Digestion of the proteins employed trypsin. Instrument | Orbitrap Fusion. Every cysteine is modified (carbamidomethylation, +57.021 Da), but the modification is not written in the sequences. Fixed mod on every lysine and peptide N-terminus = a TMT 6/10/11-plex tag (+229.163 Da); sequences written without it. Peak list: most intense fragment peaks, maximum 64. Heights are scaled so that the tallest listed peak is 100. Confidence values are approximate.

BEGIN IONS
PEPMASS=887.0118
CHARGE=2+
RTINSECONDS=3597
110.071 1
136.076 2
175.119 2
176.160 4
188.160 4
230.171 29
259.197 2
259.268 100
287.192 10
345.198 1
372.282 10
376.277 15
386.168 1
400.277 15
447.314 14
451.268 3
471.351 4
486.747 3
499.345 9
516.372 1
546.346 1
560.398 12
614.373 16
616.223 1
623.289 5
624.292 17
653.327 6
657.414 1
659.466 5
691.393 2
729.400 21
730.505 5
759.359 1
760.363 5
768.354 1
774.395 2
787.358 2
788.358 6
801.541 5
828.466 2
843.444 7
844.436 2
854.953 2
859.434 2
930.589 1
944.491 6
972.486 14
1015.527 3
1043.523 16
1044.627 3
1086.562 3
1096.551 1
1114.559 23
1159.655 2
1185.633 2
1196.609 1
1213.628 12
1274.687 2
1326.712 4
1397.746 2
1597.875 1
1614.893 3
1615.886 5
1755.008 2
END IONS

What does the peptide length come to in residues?
The peptide is 13 residues long.

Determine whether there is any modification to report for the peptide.
No.

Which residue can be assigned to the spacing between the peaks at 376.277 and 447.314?
Gap: 71.037 | Match: alanine (A) | Residue mass: 71.037

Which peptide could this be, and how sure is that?
GLVDDNEAAVIAK - 99%

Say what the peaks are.
376.277 [y1+] | 447.314 [y2+] | 560.398 [y3+] | 659.466 [y4+] | 730.505 [y5+] | 801.541 [y6+] | 930.589 [y7+] | 1044.627 [y8+] | 1159.655 [y9+] | 1274.687 [y10+] | 287.192 [b1+] | 400.277 [b2+] | 499.345 [b3+] | 614.373 [b4+] | 729.400 [b5+] | 843.444 [b6+] | 972.486 [b7+] | 1043.523 [b8+] | 1114.559 [b9+] | 1213.628 [b10+] | 1326.712 [b11+] | 1397.746 [b12+] | 1096.551 [b9-H2O+] | 1196.609 [b10-NH3+] | 259.197 [a1+] | 372.282 [a2+] | 471.351 [a3+] | 944.491 [a7+] | 1015.527 [a8+] | 1086.562 [a9+] | 1185.633 [a10+] | 386.168 [internal NEAA] | 230.171 [cleaved tag]

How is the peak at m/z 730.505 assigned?
At m/z 730.505 the ion is y5+, which denotes the last 5 residues (AVIAK), charge 1+.

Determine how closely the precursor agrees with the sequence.
Compared with the calculated m/z (887.0116), the error amounts to +0.3 ppm.

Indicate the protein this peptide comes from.
Cytochrome c-551 (cccB, O34594), residues 94 to 106.